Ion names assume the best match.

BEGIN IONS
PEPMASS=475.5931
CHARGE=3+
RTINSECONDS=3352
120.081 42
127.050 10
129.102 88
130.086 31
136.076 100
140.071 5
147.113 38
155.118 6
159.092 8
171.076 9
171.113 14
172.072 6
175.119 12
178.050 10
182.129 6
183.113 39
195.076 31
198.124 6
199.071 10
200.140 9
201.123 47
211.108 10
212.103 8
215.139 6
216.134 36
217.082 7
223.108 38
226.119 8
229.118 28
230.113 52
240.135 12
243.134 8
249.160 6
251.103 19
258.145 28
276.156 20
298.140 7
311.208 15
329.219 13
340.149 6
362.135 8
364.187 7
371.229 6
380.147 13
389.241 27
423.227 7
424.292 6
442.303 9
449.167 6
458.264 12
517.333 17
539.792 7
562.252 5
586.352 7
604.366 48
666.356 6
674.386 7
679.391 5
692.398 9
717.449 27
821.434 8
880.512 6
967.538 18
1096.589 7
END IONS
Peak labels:
y1 +K: 147.113
y2 +E: 276.156
y3 +L: 389.241
y4 +K: 517.333
y5 +S: 604.366
y6 +L: 717.449
y7 +Y: 880.512
y8 +S: 967.538
y9 +E: 1096.589
b2 +TQ: 230.113
y1-18: 129.102
y1-17: 130.086
y2-18: 258.145
y3-18: 371.229
y5-18: 586.352
y9-18^2: 539.792
b2-18: 212.103
int LSK-18: 311.208
int LSK: 329.219
int ESY-18: 362.135
int SYL: 364.187
int ESY: 380.147
int LSKL: 442.303
int SKLE: 458.264
immonium Y: 136.076
Best match: TQVESYLSKLEK
Certainty: near certain
PTMs: none | Calculated mass: 1423.7559 Da | Precursor mass error: +1.1 ppm | Intensity explained: 54% | Backbone bonds with an ion: 10 of 11 | From protein: Pyruvate, phosphate dikinase (ppdK, Q73MK7) | Protein positions: 69-80 | Precursor neutral mass: 1423.757 Da | Order not shown by the fragments: T1-Q2

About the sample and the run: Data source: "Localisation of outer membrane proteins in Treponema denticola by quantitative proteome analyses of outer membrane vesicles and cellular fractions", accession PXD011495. In terms of species, the sample is from Treponema denticola ATCC 35405. Sample details: strain: ATCC 35405. The digestion used trypsin. Instrument | Q Exactive.